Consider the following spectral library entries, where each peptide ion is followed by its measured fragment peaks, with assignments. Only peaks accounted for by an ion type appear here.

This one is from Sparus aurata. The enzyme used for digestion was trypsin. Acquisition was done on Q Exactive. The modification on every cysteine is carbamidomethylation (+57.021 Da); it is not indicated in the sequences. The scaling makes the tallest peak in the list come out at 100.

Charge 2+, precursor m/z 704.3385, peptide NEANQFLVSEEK
101.071 35 [immonium Q]
102.055 51 [immonium E]
120.080 78 [immonium F]
129.102 73 [y1-H2O]
130.086 36 [y1-NH3]
147.112 68 [y1]
185.164 49 [internal LV-CO]
213.159 51 [internal LV]
216.097 67 [a2]
226.081 37 [b2-H2O]
244.092 100 [b2]
258.143 36 [y2-H2O]
259.091 21 [internal EE]
276.154 22 [y2]
315.128 41 [b3]
492.228 81 [y4]
591.296 41 [y5]
851.446 41 [y7]
979.502 17 [y8]
1093.547 29 [y9]
1164.584 34 [y10]
Confidence: 99%

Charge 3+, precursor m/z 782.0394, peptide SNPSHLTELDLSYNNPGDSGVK
201.122 18 [internal LS]
202.081 22 [b2]
390.232 21 [y4]
636.307 14 [b6]
659.332 100 [y7]
773.378 50 [y8]
866.396 14 [b8]
870.387 12 [y9-NH3]
887.416 47 [y9]
979.482 16 [b9]
1050.480 27 [y10]
1094.505 61 [b10]
1137.512 24 [y11]
1207.592 11 [b11]
1276.607 26 [b12-H2O]
1294.615 11 [b12]
Confidence: 99%

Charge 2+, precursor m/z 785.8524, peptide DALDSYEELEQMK
129.102 57 [y1-H2O]
130.086 36 [y1-NH3]
136.075 100 [immonium Y]
147.112 60 [y1]
157.133 36 [internal AL-CO]
159.076 62 [a2]
185.128 27 [internal AL]
187.070 87 [b2]
229.117 23 [internal LD]
300.154 36 [b3]
389.183 19 [y3-NH3]
406.209 19 [y3]
535.252 20 [y4]
648.337 21 [y5]
777.373 21 [y6]
906.417 38 [y7]
1069.487 21 [y8]
1156.510 30 [y9]
1271.541 40 [y10]
Confidence: 99%

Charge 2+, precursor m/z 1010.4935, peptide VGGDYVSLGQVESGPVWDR
157.096 19 [b2]
159.091 87 [immonium W]
173.128 21 [internal SL-CO]
175.118 39 [y1]
201.122 28 [internal SL]
240.133 20 [internal SLG-H2O]
258.143 20 [internal SLG]
329.144 21 [b4]
492.207 34 [b5]
729.363 19 [y6]
945.438 36 [y8]
1044.507 35 [y9]
1229.585 100 [y11]
1342.669 23 [y12]
1429.695 97 [y13]
Confidence: 99%